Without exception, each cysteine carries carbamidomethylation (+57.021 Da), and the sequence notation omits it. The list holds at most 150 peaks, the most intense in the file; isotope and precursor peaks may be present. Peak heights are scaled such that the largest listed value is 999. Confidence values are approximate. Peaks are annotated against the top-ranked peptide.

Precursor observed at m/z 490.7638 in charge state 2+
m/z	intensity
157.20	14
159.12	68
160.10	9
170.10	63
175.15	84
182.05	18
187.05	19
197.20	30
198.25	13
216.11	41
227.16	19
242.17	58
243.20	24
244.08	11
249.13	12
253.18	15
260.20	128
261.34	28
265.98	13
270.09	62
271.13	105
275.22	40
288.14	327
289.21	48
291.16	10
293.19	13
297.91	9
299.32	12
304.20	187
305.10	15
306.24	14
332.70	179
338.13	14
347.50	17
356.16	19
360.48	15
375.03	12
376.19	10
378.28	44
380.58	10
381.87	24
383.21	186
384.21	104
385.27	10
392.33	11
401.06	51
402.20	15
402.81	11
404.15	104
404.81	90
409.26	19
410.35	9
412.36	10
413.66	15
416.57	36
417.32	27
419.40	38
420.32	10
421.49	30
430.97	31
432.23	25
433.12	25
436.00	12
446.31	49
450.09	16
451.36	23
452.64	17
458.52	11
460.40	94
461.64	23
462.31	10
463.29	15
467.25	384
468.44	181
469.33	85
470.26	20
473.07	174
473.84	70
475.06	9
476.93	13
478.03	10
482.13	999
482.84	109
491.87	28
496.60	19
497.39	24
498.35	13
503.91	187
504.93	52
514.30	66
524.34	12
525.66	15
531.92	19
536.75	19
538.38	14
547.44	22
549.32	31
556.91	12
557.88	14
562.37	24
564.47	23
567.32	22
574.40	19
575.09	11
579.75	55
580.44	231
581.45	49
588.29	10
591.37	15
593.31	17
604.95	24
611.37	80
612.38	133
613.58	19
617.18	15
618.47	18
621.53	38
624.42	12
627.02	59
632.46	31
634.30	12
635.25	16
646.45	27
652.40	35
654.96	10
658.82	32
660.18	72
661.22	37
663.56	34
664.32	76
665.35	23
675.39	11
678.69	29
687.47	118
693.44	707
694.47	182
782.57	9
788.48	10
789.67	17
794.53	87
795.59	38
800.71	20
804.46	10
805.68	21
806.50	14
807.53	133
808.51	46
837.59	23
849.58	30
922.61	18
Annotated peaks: 175.15 [y1]; 304.20 [y2]; 467.25 [y3]; 580.44 [y4]; 693.44 [y5]; 794.53 [y6]; 288.14 [b2]; 514.30 [b4]; 562.37 [y4-H2O]; 270.09 [b2-H2O]; 271.13 [b2-NH3]; 383.21 [b3-H2O]; 260.20 [a2]; 482.13 [p-H2O++]; 581.45 [y4 isotope]; 694.47 [y5 isotope]; 795.59 [y6 isotope]
Proposed sequence: WTLLYER - 99%
Monoisotopic mass: 979.5127 Da; Error: +0.3 ppm; Source protein: NUDIX hydrolase, conserved (Tb11.01.7290, Q381M2); Residues: 240-246; Measured neutral mass: 979.513 Da; Order not fixed by the main ion series: none

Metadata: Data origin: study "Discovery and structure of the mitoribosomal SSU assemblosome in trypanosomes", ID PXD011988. Species sampled: Trypanosoma brucei brucei TREU927. Enzymatic digestion was performed using trypsin. Mass spectrometer: LTQ Orbitrap Elite. MS2 resolution: low (0.5 m/z tolerance).